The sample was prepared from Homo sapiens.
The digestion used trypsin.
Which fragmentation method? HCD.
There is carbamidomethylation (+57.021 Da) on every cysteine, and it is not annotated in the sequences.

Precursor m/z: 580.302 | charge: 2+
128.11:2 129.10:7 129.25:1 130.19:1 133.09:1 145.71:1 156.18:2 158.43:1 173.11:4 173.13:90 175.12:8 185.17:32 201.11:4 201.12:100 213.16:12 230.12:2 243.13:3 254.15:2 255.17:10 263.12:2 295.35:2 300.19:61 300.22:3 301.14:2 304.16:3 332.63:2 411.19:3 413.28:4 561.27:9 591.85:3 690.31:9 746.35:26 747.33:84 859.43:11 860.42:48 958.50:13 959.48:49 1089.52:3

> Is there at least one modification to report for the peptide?
Yes, deamidation on Q9.

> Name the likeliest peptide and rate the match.
TVVIGEQEQ(+0.98)R
Chance of being right: 95%
Also possible: none

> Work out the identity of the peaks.
a2 (173.13) | y1 (175.12) | int. VI-CO (185.17) | b2 (201.12) | int. VI (213.16) | b3 (300.19) | y2 (304.16) | b4 (413.28) | y5 (690.31) | y6 (747.33) | y7 (860.42) | y8 (959.48)

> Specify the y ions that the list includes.
y1, y2, y5, y6, y7 and y8.

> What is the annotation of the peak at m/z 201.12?
That's b2 at m/z 201.12, in other words the first 2 residues (TV), charge 1+.

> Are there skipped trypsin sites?
Missed cleavages: none.